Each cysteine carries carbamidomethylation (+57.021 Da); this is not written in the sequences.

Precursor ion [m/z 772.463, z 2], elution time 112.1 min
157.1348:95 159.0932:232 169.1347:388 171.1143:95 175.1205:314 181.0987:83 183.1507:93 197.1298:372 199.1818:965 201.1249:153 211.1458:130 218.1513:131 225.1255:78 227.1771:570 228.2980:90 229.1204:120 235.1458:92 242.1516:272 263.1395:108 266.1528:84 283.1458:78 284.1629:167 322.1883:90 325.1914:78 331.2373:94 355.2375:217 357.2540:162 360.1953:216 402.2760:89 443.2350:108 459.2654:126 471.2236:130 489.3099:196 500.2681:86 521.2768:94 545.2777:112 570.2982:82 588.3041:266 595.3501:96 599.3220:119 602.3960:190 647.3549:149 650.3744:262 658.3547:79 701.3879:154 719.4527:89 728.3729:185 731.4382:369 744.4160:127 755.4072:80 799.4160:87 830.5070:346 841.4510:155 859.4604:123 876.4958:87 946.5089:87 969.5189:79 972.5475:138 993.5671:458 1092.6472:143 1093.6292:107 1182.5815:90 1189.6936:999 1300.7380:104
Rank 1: ILQPVYVEISALAK
P(correct): 99%
Alternative assignments: n/a
Modified residues: none; Calculated mass: 1542.9021 Da; Intensity explained: 61%; Bond coverage: 11 of 13; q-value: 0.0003; From protein: Meiosis regulator and mRNA stability factor 1 (A0A8R2C5W3); Location: 642-655
Ion assignments:
y11	1189.6936
a2	199.1818
b2	227.1771
y9	993.5671
int PV-CO	169.1347
int PV	197.1298
y7	731.4382
y8	830.5070
int LQ	242.1516
y12-H2O^2	650.3744
b3	355.2375
int PVY	360.1953
y5	489.3099
y6	602.3960
y2-NH3	201.1249
y10	1092.6472
y2	218.1513
int PVYV	459.2654
int VE	229.1204
int VY	263.1395
y12-NH3	1300.7380
y11^2	595.3501
y3	331.2373
int VY-CO	235.1458
y4	402.2760
int QPV	325.1914

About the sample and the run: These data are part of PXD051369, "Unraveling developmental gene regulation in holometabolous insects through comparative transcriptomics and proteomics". The analysed material came from Bombyx mori. Sample conditions: material: whole animal; time: egg, freshly laid (white); stage: egg. Digestion of the proteins employed trypsin. Recorded with HCD fragmentation (instrument: Orbitrap Exploris 480).